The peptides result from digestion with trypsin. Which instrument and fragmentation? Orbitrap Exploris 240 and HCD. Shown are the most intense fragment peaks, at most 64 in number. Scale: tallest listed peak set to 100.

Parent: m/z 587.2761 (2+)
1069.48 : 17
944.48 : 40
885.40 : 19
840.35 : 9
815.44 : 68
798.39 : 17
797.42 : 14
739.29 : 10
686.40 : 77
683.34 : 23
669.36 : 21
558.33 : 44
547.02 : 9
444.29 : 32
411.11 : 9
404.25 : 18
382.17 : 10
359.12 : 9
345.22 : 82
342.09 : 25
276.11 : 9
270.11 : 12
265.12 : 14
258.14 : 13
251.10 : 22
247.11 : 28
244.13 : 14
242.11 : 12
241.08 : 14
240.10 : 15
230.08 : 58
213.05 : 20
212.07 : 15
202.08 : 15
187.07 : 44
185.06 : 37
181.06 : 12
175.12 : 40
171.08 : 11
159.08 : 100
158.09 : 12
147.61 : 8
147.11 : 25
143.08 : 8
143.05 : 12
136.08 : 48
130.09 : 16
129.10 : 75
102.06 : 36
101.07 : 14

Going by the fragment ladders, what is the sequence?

Precursor: m/z 587.2761; charge: 2+; neutral mass: 1172.538 Da.

y series, C-terminal end first, starting from the mass of water plus a proton (19.018):
y1 175.12: +156.10 = R
y3 345.22: +170.10 = a gap that fits A + V, or G + L/I (order open)
y4 444.29: +99.07 = V
y5 558.33: +114.04 = N
y6 686.40: +128.07 = Q
y7 815.44: +129.04 = E
y8 944.48: +129.04 = E
From the last y ion up to MH+: 229.06 = a gap that fits D + N (order open)

The b series goes from the N-terminus, and its starting value is a proton (1.007):
b2 230.08: +229.07 = a gap that fits D + N (order open)
b3 359.12: +129.04 = E

Combined: <229.07>EEQNV<170.10>R. These steps give only the mass of each gap.

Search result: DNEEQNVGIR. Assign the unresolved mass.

DN weighs 229.070, for the gap of 229.07.
GI weighs 170.106, for the gap of 170.10.
Calculated mass 1172.542 Da; observed 1172.538 Da.

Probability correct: 99%
Interpreted peaks: 175.12: y1, 345.22: y3, 444.29: y4, 558.33: y5, 686.40: y6, 815.44: y7, 944.48: y8, 230.08: b2, 359.12: b3, 158.09: y1-NH3, 669.36: y6-NH3, 797.42: y7-H2O, 212.07: b2-H2O, 213.05: b2-NH3, 342.09: b3-NH3, 202.08: a2, 101.07: imm(Q), 102.06: imm(E)